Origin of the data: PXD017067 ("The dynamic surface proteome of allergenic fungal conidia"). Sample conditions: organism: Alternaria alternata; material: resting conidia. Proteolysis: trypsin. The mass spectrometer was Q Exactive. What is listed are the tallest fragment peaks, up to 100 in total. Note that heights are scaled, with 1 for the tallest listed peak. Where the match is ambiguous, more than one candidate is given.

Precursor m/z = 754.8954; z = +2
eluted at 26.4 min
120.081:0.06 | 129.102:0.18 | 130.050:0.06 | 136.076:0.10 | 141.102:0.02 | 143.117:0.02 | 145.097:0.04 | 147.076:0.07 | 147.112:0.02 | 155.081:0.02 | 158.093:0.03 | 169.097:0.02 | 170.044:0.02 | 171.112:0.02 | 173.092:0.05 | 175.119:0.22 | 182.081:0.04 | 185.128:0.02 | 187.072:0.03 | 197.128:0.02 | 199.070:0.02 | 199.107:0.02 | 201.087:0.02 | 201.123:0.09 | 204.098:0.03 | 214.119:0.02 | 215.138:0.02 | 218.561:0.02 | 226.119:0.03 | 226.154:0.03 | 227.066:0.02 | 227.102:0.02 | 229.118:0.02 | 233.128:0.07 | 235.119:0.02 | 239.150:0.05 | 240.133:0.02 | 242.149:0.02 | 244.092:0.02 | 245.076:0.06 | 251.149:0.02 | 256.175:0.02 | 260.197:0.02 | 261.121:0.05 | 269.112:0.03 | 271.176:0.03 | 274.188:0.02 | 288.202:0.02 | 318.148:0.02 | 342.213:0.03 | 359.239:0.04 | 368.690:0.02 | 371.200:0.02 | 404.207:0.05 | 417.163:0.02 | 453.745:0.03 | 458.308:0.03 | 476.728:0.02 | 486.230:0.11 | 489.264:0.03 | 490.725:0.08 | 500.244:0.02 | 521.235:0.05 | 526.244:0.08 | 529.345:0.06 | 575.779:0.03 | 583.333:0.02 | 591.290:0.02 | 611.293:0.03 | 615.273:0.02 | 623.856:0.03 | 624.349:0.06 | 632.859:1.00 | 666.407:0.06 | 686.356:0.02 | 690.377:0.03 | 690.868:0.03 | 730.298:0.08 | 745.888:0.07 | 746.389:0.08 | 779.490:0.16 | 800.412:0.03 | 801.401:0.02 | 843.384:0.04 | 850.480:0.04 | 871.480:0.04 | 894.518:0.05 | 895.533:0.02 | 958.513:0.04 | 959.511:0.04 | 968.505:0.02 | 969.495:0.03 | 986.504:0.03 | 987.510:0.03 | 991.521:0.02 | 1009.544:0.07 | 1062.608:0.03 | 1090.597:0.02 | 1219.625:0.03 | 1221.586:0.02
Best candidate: EDVRDDLHAVALR
Reliability: 0.99
Runners-up: none close
Mods: none
Calculated mass: 1507.7743 Da
Mass error: +1.3 ppm
Matched intensity: 59%
Labelled peaks: {"y11++": 632.859, "y1": 175.119, "y7": 779.490, "DVRD internal": 486.230, "DL-CO internal": 201.123, "b9++": 526.244, "b8++": 490.725, "parent-NH3++": 746.389, "b6": 730.298, "parent-H2O++": 745.888, "y9": 1009.544, "y11-NH3++": 624.349, "y5": 529.345, "y6": 666.407, "b2": 245.076, "y8": 894.518, "y3": 359.239, "b7": 843.384, "y4": 458.308, "y12++": 690.377, "b10++": 575.779, "y11-H2O++": 623.856, "y1-NH3": 158.093, "b11++": 611.293, "y3-NH3": 342.213, "y2-NH3": 271.176, "b2-H2O": 227.066, "y10++": 583.333, "b5": 615.273, "y2": 288.202, "y9-H2O": 991.521, "b11": 1221.586, "AV internal": 171.112, "AVA internal": 242.149, "AV-CO internal": 143.117, "VR internal": 256.175, "AL internal": 185.128, "b4": 500.244, "DL internal": 229.118, "LH internal": 251.149}